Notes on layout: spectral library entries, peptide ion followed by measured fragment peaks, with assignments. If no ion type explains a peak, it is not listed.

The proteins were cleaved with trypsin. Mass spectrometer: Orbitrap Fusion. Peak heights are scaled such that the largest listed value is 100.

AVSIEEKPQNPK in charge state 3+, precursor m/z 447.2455
129.102	21	y1-H2O+
143.117	80	a2+
147.112	4	y1+
171.112	20	b2+
226.155	3	y2-H2O+
240.134	10	b3-H2O+
244.165	14	y2+
258.145	5	b3+
330.166	7	internal SIE
340.161	7	internal PQN
356.210	4	y6++
358.208	5	y3+
411.727	4	y7-H2O++
420.731	5	y7++
459.209	4	internal SIEE
476.248	36	y8-H2O++
485.253	19	y8++
541.795	13	y9++
576.306	4	y10-H2O++
583.319	60	y5+
585.312	100	y10++
634.846	8	y11++
711.414	13	y6+
840.454	17	y7+
951.486	5	y8-H2O+
952.477	4	y8-NH3+
969.497	29	y8+
Estimated confidence: confident

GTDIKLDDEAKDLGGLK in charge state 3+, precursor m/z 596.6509
147.112	30	y1+
159.076	10	b2+
201.123	18	internal DI-CO
229.117	13	internal DI
256.092	25	b3-H2O+
274.102	24	b3+
359.192	16	a4+
365.726	10	y7++
374.239	14	y4+
387.186	12	b4+
401.244	63	y8++
456.761	36	y9-H2O++
465.767	22	y9++
487.323	30	y5+
505.619	33	y14+++
523.279	44	y10++
543.962	24	y15+++
577.642	16	y16+++
580.791	15	y11++
590.647	84	parent-H2O+++
602.350	57	y6+
637.335	52	y12++
651.314	16	b12++
692.376	10	y13-H2O++
701.381	100	y13++
730.444	38	y7+
743.390	20	b7+
757.923	39	y14++
801.481	21	y8+
815.435	59	y15++
858.417	30	b8+
1058.495	17	b10+
1273.651	11	y12+
Estimated confidence: confident

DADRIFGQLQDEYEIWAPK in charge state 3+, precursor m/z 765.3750
244.165	39	y2+
315.202	30	y3+
452.218	12	b8++
458.198	11	b4+
501.279	20	y4+
543.288	8	a5+
571.284	19	b5+
614.363	19	y5+
690.358	9	a6+
718.353	36	b6+
743.409	20	y6+
775.374	14	b7+
875.435	14	a8+
903.432	100	b8+
906.471	33	y7+
1016.516	41	b9+
1035.514	13	y8+
1144.572	11	b10+
1150.540	40	y9+
1261.565	12	y10-NH3+
1278.592	14	y10+
Estimated confidence: confident